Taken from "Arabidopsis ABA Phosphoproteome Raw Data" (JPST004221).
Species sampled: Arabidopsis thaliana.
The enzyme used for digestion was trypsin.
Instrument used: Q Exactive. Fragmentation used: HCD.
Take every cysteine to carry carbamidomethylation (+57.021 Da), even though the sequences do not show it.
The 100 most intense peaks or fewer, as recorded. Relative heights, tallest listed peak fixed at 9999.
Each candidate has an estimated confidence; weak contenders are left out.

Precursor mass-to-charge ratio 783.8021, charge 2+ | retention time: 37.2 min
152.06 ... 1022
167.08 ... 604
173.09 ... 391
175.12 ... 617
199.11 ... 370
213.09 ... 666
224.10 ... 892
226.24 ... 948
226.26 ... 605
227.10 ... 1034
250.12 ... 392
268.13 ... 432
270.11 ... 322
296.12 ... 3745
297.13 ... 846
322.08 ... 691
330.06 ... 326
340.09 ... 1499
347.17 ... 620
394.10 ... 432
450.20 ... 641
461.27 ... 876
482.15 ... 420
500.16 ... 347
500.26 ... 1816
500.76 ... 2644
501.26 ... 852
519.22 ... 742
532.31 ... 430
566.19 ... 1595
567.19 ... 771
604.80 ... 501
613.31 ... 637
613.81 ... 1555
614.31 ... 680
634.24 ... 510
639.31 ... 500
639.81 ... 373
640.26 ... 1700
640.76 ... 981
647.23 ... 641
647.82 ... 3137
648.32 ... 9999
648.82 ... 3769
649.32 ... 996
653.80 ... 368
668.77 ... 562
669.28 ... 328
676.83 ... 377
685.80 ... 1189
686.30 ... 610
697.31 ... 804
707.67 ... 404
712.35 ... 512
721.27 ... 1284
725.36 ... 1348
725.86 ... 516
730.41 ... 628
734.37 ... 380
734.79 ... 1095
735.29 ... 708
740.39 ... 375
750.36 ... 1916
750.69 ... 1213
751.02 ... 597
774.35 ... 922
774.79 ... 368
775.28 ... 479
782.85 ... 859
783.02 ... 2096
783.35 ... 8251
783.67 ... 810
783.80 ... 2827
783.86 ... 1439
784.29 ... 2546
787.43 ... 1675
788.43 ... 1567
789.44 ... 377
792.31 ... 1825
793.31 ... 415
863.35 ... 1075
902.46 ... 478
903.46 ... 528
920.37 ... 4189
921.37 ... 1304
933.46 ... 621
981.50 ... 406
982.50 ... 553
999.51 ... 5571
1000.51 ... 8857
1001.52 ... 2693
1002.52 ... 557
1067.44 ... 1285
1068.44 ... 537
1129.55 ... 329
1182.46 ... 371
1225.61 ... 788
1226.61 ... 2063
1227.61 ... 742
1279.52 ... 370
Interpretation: DDGPDFGAASDGDGDR (very high)
Mods: none; Elemental formula: C61H87N19O30; Theoretical neutral mass: 1565.5866 Da; Share of listed intensity explained: 18%; Bonds covered: 12 of 15; Protein match: phosphoglucomutase (alpha-D-glucose-1,6-bisphosphate-dependent) (AN1_LOCUS25431, A0A654GA32); Neutral mass: 1565.590 Da; Order not shown by the fragments: G12-D13, G14-D15
Fragment annotation: 175.12 [y1] | 347.17 [y3] | 482.15 [b5-H2O] | 500.16 [b5] | 519.22 [y5] | 634.24 [y6] | 640.26 [y13++] | 640.76 [y13++ isotope] | 647.23 [b6] | 668.77 [y14++] | 669.28 [y14++ isotope] | 721.27 [y7] | 774.79 [p-H2O++] | 783.80 [p++] | 792.31 [y8] | 793.31 [y8 isotope] | 863.35 [y9] | 920.37 [y10] | 921.37 [y10 isotope] | 1067.44 [y11] | 1068.44 [y11 isotope] | 1182.46 [y12] | 1279.52 [y13]